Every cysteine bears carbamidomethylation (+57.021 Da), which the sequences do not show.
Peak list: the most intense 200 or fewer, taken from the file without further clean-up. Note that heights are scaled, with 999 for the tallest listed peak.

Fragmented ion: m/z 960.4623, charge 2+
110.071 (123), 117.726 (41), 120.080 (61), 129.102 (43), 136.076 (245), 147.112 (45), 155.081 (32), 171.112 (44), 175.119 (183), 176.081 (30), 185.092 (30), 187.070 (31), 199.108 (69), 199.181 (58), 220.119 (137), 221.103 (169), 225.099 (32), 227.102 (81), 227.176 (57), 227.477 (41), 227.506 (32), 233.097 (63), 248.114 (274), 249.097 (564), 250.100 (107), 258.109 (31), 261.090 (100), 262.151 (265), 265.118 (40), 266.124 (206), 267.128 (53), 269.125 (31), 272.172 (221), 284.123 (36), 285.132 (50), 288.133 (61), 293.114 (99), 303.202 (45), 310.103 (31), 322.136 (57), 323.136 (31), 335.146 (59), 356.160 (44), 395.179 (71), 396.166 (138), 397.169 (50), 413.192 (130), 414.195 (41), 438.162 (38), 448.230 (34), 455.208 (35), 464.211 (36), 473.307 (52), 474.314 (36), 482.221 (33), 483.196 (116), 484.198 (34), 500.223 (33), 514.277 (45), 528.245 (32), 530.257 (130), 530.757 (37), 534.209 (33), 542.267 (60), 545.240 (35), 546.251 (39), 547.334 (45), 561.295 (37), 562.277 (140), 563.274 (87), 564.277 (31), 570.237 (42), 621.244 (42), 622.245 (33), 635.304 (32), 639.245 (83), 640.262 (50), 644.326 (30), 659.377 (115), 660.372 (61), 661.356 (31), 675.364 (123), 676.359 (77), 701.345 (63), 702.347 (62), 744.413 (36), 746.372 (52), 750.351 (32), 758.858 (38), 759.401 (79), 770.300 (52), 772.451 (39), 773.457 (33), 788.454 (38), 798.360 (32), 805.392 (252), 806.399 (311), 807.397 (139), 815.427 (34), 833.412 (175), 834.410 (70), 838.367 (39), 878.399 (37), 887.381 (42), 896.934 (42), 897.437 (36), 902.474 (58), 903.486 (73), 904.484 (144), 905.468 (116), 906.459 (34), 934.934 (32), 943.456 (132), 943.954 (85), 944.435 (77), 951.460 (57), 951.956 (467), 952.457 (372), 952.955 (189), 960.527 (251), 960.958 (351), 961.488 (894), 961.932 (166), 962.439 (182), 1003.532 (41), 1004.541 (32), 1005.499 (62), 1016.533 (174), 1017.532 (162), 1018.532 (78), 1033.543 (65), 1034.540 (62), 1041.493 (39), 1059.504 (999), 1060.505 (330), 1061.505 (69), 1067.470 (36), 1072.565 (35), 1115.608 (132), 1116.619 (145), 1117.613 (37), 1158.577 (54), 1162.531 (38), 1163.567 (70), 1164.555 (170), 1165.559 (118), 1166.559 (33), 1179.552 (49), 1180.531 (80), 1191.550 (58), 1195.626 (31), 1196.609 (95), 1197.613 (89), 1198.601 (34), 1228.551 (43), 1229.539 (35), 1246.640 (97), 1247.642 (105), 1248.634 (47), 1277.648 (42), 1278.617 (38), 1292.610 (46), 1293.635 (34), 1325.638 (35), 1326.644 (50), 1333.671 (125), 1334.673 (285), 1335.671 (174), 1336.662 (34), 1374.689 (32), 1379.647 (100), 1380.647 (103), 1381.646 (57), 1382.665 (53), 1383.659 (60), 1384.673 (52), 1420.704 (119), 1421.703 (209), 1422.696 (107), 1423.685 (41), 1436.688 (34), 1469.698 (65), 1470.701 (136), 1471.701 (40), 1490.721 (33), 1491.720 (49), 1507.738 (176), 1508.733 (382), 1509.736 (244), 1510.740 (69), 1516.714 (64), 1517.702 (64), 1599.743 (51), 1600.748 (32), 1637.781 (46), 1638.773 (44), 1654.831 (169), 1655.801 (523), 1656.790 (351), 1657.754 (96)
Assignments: y1 = 175.119; y2 = 335.146; y3 = 448.230; y4 = 562.277; y5 = 675.364; y6 = 788.454; y8 = 1016.533; y9 = 1115.608; y10 = 1246.640; y11 = 1333.671; y12 = 1420.704; y13 = 1507.738; b2 = 266.124; b3 = 413.192; b4 = 500.223; y13-NH3 = 1490.721; y14-NH3 = 1637.781; b2-H2O = 248.114; b2-NH3 = 249.097; b3-H2O = 395.179; b3-NH3 = 396.166; b4-H2O = 482.221; b4-NH3 = 483.196; b5-NH3 = 570.237; b8-NH3 = 887.381; b11-NH3 = 1228.551; precursor-H2O++ = 951.460; precursor-NH3++ = 951.956; H immonium = 110.071; F immonium = 120.080; b2-NH3 isotope = 250.100; b2 isotope = 267.128; b3-NH3 isotope = 397.169; b3 isotope = 414.195; b4-NH3 isotope = 484.198; precursor-NH3++ isotope = 952.457; precursor-NH3++ 2nd isotope = 952.955; y8 isotope = 1017.532; y8 2nd isotope = 1018.532; y9 isotope = 1116.619; y10 isotope = 1247.642; y13-NH3 isotope = 1491.720; y14-NH3 isotope = 1638.773
Ranked matches:
#1 QHFSSSMVNNIINLCR	0.99
Mods: only the fixed ones; Elemental formula: C80H130N26O25S2; Theoretical neutral mass: 1918.9142 Da; Mass error: -2.2 ppm; Share of listed intensity explained: 27%; Bond coverage: 13 of 15; Protein match: Plakophilin-1 (PKP1, Q28161); Residues: 658-673; Order not fixed by the main ion series: Q1-H2
Looks chimeric with: EMLATYETQLAQEDTVPESGQALDSR, charge 3, m/z 961.45; its peaks: b2 = 261.090; y2 = 262.151; y8 = 833.412; b7 = 838.367; y10 = 1059.504; b9 = 1067.470; y11 = 1158.577; b12 = 1379.647

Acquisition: The specimen is from Bos taurus. Recorded for this sample: strain: Holstein; material: rumen epithelium. Protease for the digest: trypsin. Acquired on Q Exactive HF with HCD.